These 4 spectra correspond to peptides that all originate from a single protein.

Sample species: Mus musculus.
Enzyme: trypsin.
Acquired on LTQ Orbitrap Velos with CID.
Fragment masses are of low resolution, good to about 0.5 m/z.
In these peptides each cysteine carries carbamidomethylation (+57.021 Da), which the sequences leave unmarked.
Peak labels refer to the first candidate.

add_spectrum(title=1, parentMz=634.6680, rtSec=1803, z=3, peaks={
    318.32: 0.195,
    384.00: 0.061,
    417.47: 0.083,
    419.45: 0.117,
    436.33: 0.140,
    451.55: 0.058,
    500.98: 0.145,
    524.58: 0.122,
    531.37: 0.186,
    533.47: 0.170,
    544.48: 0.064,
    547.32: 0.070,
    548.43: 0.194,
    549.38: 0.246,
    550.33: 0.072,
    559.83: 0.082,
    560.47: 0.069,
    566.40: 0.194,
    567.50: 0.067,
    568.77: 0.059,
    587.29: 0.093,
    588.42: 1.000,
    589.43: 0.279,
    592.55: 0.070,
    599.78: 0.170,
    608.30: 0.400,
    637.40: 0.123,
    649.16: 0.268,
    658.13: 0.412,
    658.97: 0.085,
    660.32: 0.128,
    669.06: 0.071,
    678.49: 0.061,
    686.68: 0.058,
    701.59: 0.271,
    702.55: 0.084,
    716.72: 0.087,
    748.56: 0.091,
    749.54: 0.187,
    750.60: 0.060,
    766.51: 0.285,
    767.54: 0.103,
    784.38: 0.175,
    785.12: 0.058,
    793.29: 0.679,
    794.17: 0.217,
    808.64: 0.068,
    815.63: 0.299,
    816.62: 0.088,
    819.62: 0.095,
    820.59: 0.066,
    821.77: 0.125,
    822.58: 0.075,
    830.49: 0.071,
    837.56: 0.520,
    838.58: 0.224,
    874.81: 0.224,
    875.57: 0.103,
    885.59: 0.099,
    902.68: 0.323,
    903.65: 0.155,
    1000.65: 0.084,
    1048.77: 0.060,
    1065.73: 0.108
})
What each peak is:
ion	m/z
y2 +YK[Label:13C(6)15N(2)]	318.32
y3 +V	417.47
y4 +N	531.37
y5 +G	588.42
y6 +L	701.59
y7 +N	815.63
y8 +S	902.68
y9 +Y	1065.73
y9^2	533.47
y10^2 +A	568.77
y12^2 +AE	669.06
y15^2 +PLL	830.49
b5	566.40
b6 +A	637.40
b7 +E	766.51
b8 +A	837.56
b8^2	419.45
b9 +Y	1000.65
b9^2	500.98
b10^2 +S	544.48
b12^2 +NL	658.13
b13^2 +G	686.68
b15^2 +NV	793.29
b16^2 +Y	874.81
y8-17	885.59
b4-17	436.33
b5-18	548.43
b5-17	549.38
b7-18	748.56
b11-18^2	592.55
b12-18^2	649.16
b5-17+i	550.33
b5+i	567.50
y5+i	589.43
y6+i	702.55
b7+i	767.54
y7+i	816.62
b8+i	838.58
y8+i	903.65
Sequence: QNPLLAEAYSNLGNVYK[Label:13C(6)15N(2)]
Confidence in the match: 99%
Lower-ranked matches: n/a

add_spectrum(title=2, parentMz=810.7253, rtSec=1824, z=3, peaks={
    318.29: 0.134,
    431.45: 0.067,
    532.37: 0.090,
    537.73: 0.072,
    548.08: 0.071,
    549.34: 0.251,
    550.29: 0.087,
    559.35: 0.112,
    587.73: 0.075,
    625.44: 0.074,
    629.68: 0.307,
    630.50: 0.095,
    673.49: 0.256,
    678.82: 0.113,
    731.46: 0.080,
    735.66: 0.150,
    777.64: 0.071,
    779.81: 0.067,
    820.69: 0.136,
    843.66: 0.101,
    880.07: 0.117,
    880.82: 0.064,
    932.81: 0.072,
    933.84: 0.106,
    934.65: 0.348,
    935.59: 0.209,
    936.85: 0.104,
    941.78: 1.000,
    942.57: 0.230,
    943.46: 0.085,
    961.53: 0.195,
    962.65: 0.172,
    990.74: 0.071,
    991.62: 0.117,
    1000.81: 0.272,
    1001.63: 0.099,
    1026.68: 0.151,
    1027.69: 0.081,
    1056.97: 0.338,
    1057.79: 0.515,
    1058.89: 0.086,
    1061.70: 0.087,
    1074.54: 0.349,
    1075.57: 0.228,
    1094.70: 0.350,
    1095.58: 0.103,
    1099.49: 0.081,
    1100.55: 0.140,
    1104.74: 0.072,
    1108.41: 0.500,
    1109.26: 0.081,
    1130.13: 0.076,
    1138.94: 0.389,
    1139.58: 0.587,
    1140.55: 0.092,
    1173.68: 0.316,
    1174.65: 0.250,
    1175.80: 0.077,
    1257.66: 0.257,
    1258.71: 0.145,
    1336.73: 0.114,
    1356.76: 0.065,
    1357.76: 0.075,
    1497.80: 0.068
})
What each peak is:
ion	m/z
y2 +YK[Label:13C(6)15N(2)]	318.29
y3 +L	431.45
y4 +Q	559.35
y5 +N	673.49
y6 +F	820.69
y7 +N	934.65
y8 +C	1094.70
y8^2	548.08
y9 +Y	1257.66
y9^2	629.68
y10 +V	1356.76
y10^2	678.82
y11^2 +I	735.66
y15^2	941.78
y17^2 +GL	1026.68
y18^2 +Y	1108.41
b5	549.34
b9	961.53
b10 +I	1074.54
b10^2	537.73
b11 +V	1173.68
b11^2	587.73
b12 +Y	1336.73
b16^2	936.85
b17^2 +Q	1000.81
b18^2 +L	1056.97
b19^2 +Y	1138.94
b5-17	532.37
b17-18^2	991.62
b5+i	550.29
y7+i	935.59
b10+i	1075.57
y8+i	1095.58
b11+i	1174.65
y9+i	1258.71
Sequence: SQYGLPEDAIVYCNFNQLYK[Label:13C(6)15N(2)]
Confidence in the match: 99%
Lower-ranked matches: n/a

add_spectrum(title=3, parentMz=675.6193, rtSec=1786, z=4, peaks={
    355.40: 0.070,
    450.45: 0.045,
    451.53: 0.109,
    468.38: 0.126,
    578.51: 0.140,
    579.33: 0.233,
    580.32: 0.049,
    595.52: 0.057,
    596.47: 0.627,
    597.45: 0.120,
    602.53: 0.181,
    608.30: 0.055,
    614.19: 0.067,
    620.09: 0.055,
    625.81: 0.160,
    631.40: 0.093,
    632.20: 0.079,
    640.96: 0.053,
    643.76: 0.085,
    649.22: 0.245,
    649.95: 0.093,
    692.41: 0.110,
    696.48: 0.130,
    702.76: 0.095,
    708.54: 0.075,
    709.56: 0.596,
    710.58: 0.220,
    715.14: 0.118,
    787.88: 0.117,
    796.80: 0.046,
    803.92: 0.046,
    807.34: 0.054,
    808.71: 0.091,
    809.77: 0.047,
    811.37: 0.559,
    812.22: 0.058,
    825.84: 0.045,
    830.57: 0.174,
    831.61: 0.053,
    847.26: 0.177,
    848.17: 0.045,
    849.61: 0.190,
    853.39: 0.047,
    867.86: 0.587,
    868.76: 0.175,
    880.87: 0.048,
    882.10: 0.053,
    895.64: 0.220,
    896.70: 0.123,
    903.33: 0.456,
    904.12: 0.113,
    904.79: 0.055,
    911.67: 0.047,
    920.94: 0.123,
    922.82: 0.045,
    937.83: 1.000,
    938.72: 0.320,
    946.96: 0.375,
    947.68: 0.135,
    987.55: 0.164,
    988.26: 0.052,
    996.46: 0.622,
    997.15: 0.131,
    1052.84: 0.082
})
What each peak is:
ion	m/z
y4	468.38
y5 +Q	596.47
y6 +L	709.56
y6^2	355.40
y7 +V	808.71
y8 +S	895.64
y12^2	640.96
b6	696.48
b15^2	811.37
b16^2 +L	867.86
b17^2 +A	903.33
b18^2 +S	946.96
b19^2 +V	996.46
b20^2 +L	1052.84
b23^3 +QQQ	830.57
b18-18^2	937.83
y5+i	597.45
y7+i	809.77
y8+i	896.70
Sequence: K[Label:13C(6)15N(2)]ALEVFPEFAAAHSNLASVLQQQGK[Label:13C(6)15N(2)]
Confidence in the match: 99%
Lower-ranked matches: n/a

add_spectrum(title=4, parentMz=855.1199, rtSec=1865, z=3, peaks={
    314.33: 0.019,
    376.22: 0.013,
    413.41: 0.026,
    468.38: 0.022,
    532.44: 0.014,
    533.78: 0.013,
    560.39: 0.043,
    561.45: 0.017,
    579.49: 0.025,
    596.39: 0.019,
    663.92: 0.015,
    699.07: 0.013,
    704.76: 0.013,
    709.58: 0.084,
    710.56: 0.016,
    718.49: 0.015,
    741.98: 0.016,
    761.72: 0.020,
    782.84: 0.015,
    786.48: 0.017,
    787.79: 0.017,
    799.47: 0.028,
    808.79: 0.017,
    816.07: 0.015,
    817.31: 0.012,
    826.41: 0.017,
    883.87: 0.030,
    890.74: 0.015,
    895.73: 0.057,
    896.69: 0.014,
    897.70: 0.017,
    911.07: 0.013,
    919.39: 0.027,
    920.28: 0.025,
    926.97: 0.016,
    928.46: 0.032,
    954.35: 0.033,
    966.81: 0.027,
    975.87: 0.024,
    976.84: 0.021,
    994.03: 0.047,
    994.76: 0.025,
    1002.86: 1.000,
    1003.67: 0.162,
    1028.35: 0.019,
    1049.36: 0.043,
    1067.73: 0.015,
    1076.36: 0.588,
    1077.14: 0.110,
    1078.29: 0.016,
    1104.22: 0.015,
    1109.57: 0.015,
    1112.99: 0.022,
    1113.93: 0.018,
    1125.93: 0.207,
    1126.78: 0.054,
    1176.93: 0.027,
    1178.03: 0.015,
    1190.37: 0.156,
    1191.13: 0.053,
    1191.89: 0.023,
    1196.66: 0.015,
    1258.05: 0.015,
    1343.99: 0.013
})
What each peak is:
ion	m/z
y4	468.38
y6 +LQ	709.58
y8 +SV	895.73
y9 +A	966.81
y18^2	954.35
y19^2 +P	1002.86
y20^2 +F	1076.36
y21^2 +V	1125.93
y22^2 +E	1190.37
b4	413.41
b5 +F	560.39
b15^2	799.47
b18^2 +ASV	928.46
b21^2 +LQQ	1112.99
y5-17	579.49
b19-18^2	975.87
b5+i	561.45
y6+i	710.56
y8+i	896.69
Sequence: ALEVFPEFAAAHSNLASVLQQQGK[Label:13C(6)15N(2)]
Confidence in the match: 99%
Lower-ranked matches: n/a

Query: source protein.
UDP-N-acetylglucosamine--peptide N-acetylglucosaminyltransferase 110 kDa subunit (Ogt, Q8CGY8).

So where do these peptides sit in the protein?
QNPLLAEAYSNLGNVYK (84-100), KALEVFPEFAAAHSNLASVLQQQGK (352-376), ALEVFPEFAAAHSNLASVLQQQGK (353-376), SQYGLPEDAIVYCNFNQLYK (833-852).

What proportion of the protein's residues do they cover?
Of the 1046 residues in the protein, the peptides cover 62, or 6%.